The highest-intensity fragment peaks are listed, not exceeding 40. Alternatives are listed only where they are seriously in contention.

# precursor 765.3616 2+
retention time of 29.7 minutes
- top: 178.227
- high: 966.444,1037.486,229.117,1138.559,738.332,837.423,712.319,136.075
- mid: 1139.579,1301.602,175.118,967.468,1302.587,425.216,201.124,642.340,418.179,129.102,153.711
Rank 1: VEYTAEVDDVYAR
How sure: near certain
Also possible: none
PTMs: none
Theoretical neutral mass: 1528.7046 Da
Cleavages seen: 7 of 12
Protein match: Uncharacterized protein (I4F81_009815, A0ACC3CB51)
Neutral mass: 1528.709 Da
Fragment annotation: 966.444 [y8], 1037.486 [y9], 229.117 [b2], 1138.559 [y10], 738.332 [y6], 837.423 [y7], 136.075 [Imm-Y], 1301.602 [y11], 175.118 [y1], 201.124 [a2]

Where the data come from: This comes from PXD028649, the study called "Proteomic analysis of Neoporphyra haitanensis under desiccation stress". Sample origin: Pyropia haitanensis. Sample conditions: material: thalli; treatment: desiccation to 5% relative water content. Enzyme used for proteolysis: trypsin. Fragmentation by HCD; spectra measured on Orbitrap Fusion Lumos.